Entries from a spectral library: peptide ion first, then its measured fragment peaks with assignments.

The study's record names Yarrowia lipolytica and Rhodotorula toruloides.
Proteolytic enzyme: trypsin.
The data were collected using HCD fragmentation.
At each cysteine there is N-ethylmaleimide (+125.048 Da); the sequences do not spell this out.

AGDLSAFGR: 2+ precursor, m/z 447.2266
Masse 678.3925 Int. 100
Masse 779.4393 Int. 85
Masse 334.1752 Int. 80
Masse 537.2772 Int. 70 y5
Masse 221.0908 Int. 66
Masse 550.3338 Int. 62
Masse 187.1430 Int. 40
Masse 244.0918 Int. 37 b3
Masse 450.2450 Int. 24 y4
Masse 289.1537 Int. 24
Masse 175.1179 Int. 23 y1
Masse 330.6940 Int. 22
Masse 215.1379 Int. 20
Masse 387.2704 Int. 18
Masse 650.3608 Int. 17 y6
Masse 661.3667 Int. 14
Masse 136.0747 Int. 14
Masse 142.1216 Int. 12
Masse 230.1122 Int. 12
Masse 765.3882 Int. 12 y7
Masse 789.4242 Int. 11
Masse 274.1864 Int. 10
Masse 379.2079 Int. 10 y3
Masse 822.4094 Int. 10 y8
Masse 129.0649 Int. 9 b2
Masse 201.1222 Int. 8
Masse 329.1811 Int. 8
Masse 390.2230 Int. 7
Masse 419.2641 Int. 7
Masse 197.1272 Int. 7
Masse 325.1865 Int. 7
Masse 761.4268 Int. 5
Masse 249.1579 Int. 5
Masse 316.1639 Int. 5
Masse 199.1792 Int. 5
Masse 381.7098 Int. 5
Masse 277.1538 Int. 5
Masse 660.3814 Int. 5
Masse 626.3578 Int. 5
Masse 762.4138 Int. 5
Masse 284.1956 Int. 4
Masse 119.0804 Int. 4
Masse 437.7590 Int. 4
Masse 195.0756 Int. 4
Masse 257.1599 Int. 4
Masse 402.2368 Int. 4
Masse 351.1831 Int. 3
Masse 306.1813 Int. 3
Masse 120.0799 Int. 3 F immonium
Masse 246.9299 Int. 3
Masse 172.1064 Int. 3
Masse 428.2613 Int. 3
Masse 362.1809 Int. 3 y3-NH3
Masse 232.1394 Int. 3 y2
Masse 388.1864 Int. 3
Masse 169.1322 Int. 3
Masse 178.3168 Int. 3
Masse 193.0962 Int. 3
Masse 171.1119 Int. 3
Masse 247.1068 Int. 3
Masse 506.2579 Int. 3
Masse 229.1177 Int. 3
Masse 793.3726 Int. 3
Masse 402.7048 Int. 3 y8-H2O(2+)
Certainty: 0.99

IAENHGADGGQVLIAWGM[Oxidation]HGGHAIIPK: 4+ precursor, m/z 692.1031
Masse 660.3375 Int. 100 y12(2+)
Masse 244.1653 Int. 78 y2
Masse 695.8556 Int. 73 y13(2+)
Masse 567.2980 Int. 70 y11(2+)
Masse 1050.4579 Int. 58 b11
Masse 525.7341 Int. 56 b11(2+)
Masse 575.2678 Int. 52 b12(2+)
Masse 1149.5234 Int. 48 b12
Masse 752.3990 Int. 35 y14(2+)
Masse 1133.5822 Int. 29 y11
Masse 1147.5421 Int. 24
Masse 1262.6091 Int. 24 b13
Masse 1076.5143 Int. 24
Masse 631.8099 Int. 23 b13(2+)
Masse 470.2174 Int. 21
Masse 890.4283 Int. 20
Masse 1260.6270 Int. 19
Masse 357.2500 Int. 17 y3
Masse 808.9373 Int. 16 y15(2+)
Masse 159.0914 Int. 15 W immonium
Masse 561.2700 Int. 13
Masse 651.8235 Int. 13 y12-NH3(2+)
Masse 518.7260 Int. 12
Masse 937.3752 Int. 12
Masse 922.3990 Int. 12 b10
Masse 226.1549 Int. 11 y2-H2O
Masse 511.7365 Int. 10
Masse 963.4221 Int. 10
Masse 1034.4585 Int. 10
Masse 808.3629 Int. 9 b8
Masse 199.1800 Int. 9 int. LI-CO
Masse 566.2640 Int. 9 b12-H2O(2+)
Masse 1036.4438 Int. 8
Masse 777.3440 Int. 8
Masse 617.8085 Int. 7
Masse 178.3181 Int. 7
Masse 185.1280 Int. 7 b2
Masse 538.7780 Int. 7
Masse 157.1332 Int. 6 a2
Masse 258.1231 Int. 6 int. AW
Masse 687.8546 Int. 6 p-NH3(4+)
Masse 227.1753 Int. 6 int. LI
Masse 939.4272 Int. 6
Masse 552.7596 Int. 5
Masse 147.1127 Int. 5 y1
Masse 517.2220 Int. 5 b11-NH3(2+)
Masse 230.1289 Int. 5 int. AW-CO
Masse 469.1941 Int. 5
Masse 850.3320 Int. 5
Masse 1373.7136 Int. 5
Masse 298.2125 Int. 5 int. LIA
Masse 1319.6617 Int. 5 y12
Masse 129.1015 Int. 4 y1-H2O
Masse 928.5051 Int. 4
Masse 434.8876 Int. 4
Masse 921.3777 Int. 4
Masse 1446.7350 Int. 4 b15
Masse 579.2697 Int. 4
Masse 945.5196 Int. 4
Masse 440.5621 Int. 4 y12(3+)
Masse 674.3458 Int. 4
Masse 1059.4888 Int. 4
Masse 510.2205 Int. 3
Masse 866.3381 Int. 3
Certainty: 0.98

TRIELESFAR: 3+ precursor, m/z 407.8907
Masse 500.2825 Int. 100 b4
Masse 480.2562 Int. 91 y4
Masse 613.3671 Int. 51 b5
Masse 591.2891 Int. 33 y5-H2O
Masse 246.1551 Int. 27 y2
Masse 609.2988 Int. 27 y5
Masse 393.2240 Int. 23 y3
Masse 175.1178 Int. 21 y1
Masse 742.4092 Int. 16 b6
Masse 472.2869 Int. 14 a4
Masse 120.0798 Int. 14 F immonium
Masse 241.1285 Int. 12 b2-NH3
Masse 258.1551 Int. 12 b2
Masse 371.2396 Int. 10 b3
Masse 585.3712 Int. 10 a5
Masse 207.1119 Int. 10 int. SF-CO
Masse 229.1289 Int. 8 y2-NH3
Masse 243.1325 Int. 6 int. IE
Masse 293.1885 Int. 6
Masse 284.1826 Int. 6
Masse 573.2794 Int. 5
Masse 714.4098 Int. 5 a6
Masse 110.0704 Int. 5
Masse 235.1071 Int. 5 int. SF
Masse 130.0491 Int. 4
Masse 215.1377 Int. 4 int. IE-CO
Masse 178.3264 Int. 4
Masse 829.4451 Int. 4 b7
Masse 240.6310 Int. 4 y4(2+)
Masse 463.2296 Int. 4 y4-NH3
Masse 347.8521 Int. 3
Masse 343.2438 Int. 3 a3
Masse 595.3560 Int. 3 b5-H2O
Masse 482.2730 Int. 3 b4-H2O
Masse 722.3849 Int. 3 y6
Masse 480.1777 Int. 3
Masse 364.2531 Int. 3
Masse 223.1567 Int. 3
Masse 158.0916 Int. 3 y1-NH3
Masse 704.3752 Int. 2 y6-H2O
Masse 740.2009 Int. 2
Masse 306.1413 Int. 2
Masse 250.6448 Int. 2 b4(2+)
Masse 321.3538 Int. 2
Masse 114.0654 Int. 2
Masse 195.0869 Int. 2
Masse 196.9017 Int. 2
Masse 141.2321 Int. 2
Masse 136.0738 Int. 2
Masse 129.1004 Int. 1
Masse 116.0694 Int. 1
Masse 126.5711 Int. 1
Certainty: 0.99

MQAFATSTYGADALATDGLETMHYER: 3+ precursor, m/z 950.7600
Masse 1296.0773 Int. 100 y24(2+)
Masse 260.1039 Int. 79 b2
Masse 1351.5813 Int. 76 y11
Masse 1422.6147 Int. 75 y12
Masse 1260.5609 Int. 74 y23(2+)
Masse 331.1407 Int. 68 b3
Masse 1187.0208 Int. 66 y22(2+)
Masse 1151.5023 Int. 61 y21(2+)
Masse 1135.5018 Int. 51 y9
Masse 1006.9442 Int. 47 y18(2+)
Masse 932.4322 Int. 42
Masse 925.4198 Int. 41 y17(2+)
Masse 1100.9768 Int. 39 y20(2+)
Masse 178.3182 Int. 34
Masse 1535.7086 Int. 31 y13
Masse 1250.5404 Int. 29 y10
Masse 1721.7875 Int. 28 y15
Masse 965.4036 Int. 25 y7
Masse 430.2269 Int. 25
Masse 836.3696 Int. 24 y6
Masse 837.4114 Int. 24
Masse 1057.4825 Int. 23 y19(2+)
Masse 149.0723 Int. 21
Masse 1142.5242 Int. 20 y21-H2O(2+)
Masse 861.3995 Int. 18 y15(2+)
Masse 450.2079 Int. 18
Masse 836.9089 Int. 17
Masse 243.0788 Int. 16 b2-NH3
Masse 400.2158 Int. 16
Masse 716.4042 Int. 16
Masse 1330.0624 Int. 15 b25-NH3(2+)
Masse 290.1486 Int. 15 int. AFA
Masse 920.7292 Int. 15
Masse 896.8971 Int. 15 y16(2+)
Masse 301.1499 Int. 15
Masse 450.8516 Int. 14
Masse 681.9988 Int. 13
Masse 230.0748 Int. 13
Masse 801.5799 Int. 13
Masse 287.7206 Int. 12
Masse 242.0017 Int. 12
Masse 329.6237 Int. 12
Masse 549.2554 Int. 12 b5
Masse 155.9756 Int. 11
Masse 292.4335 Int. 10
Masse 150.1697 Int. 10
Masse 110.0700 Int. 10 H immonium
Masse 158.4300 Int. 9
Masse 147.6355 Int. 8
Certainty: 0.99